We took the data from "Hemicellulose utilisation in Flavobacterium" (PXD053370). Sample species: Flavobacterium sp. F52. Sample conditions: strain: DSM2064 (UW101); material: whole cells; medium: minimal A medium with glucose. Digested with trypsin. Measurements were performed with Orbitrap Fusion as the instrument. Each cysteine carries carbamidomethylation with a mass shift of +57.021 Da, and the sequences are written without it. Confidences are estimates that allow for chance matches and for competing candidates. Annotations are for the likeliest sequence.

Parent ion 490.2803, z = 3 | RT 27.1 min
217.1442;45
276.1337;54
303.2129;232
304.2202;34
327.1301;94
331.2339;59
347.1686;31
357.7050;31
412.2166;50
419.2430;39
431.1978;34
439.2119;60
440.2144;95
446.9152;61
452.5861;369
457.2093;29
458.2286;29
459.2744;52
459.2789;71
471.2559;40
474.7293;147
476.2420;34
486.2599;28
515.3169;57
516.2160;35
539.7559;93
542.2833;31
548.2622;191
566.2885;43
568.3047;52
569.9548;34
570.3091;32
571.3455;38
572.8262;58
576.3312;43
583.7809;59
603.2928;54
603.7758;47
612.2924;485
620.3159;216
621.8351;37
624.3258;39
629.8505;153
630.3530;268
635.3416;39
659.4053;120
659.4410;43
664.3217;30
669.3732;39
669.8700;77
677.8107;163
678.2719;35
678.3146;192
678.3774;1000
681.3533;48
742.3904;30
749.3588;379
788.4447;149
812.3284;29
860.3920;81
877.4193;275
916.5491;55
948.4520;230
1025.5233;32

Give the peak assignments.
  331.2339 y3 +LAK
  659.4053 y6 +SIQ
  788.4447 y7 +E
  916.5491 y8 +K
  515.3169 y9++ +L
  572.8262 y10++ +D
  629.8505 y11++ +N
  678.3774 y12++ +P
  452.5861 y12+++
  440.2144 b4
  669.3732 y12-H2O++
  669.8700 y12-NH3++
  412.2166 a4
  327.1301 int. PND
  471.2559 int. NDLK
  568.3047 int. PNDLK

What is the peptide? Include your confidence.
IPNDLKESIQLAK, probability 99%